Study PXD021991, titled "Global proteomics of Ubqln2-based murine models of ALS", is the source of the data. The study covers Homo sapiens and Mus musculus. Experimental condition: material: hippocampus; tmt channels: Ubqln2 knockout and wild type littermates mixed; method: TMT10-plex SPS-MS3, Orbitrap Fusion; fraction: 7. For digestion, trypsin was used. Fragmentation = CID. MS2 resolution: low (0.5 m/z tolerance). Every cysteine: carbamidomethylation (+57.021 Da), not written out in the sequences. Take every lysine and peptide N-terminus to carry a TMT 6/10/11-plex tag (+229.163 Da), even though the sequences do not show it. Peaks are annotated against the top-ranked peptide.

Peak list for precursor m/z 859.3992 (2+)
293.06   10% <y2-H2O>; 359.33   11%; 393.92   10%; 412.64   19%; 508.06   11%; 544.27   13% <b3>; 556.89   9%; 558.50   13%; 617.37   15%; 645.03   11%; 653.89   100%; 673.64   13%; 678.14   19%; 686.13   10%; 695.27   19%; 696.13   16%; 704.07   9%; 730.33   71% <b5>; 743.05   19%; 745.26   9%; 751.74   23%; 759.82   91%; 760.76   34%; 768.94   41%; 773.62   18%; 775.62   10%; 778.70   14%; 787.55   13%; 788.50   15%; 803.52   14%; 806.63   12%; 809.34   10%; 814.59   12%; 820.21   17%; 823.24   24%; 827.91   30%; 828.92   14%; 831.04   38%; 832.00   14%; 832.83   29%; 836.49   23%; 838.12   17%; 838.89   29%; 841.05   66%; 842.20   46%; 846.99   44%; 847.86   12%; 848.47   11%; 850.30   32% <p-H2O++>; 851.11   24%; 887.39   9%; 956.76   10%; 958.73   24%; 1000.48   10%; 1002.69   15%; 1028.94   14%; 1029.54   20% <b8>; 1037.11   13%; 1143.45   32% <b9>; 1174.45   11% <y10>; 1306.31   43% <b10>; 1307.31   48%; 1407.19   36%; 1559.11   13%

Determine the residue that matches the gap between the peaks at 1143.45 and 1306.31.
It works out to 162.86, which fits tyrosine (Y) (residue mass 163.06).

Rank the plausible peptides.
* NLSEGNNANYTEY - 0.99

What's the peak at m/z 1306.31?
The ion observed at m/z 1306.31 is b10. It represents the first 10 residues (NLSEGNNANY), charge 1+.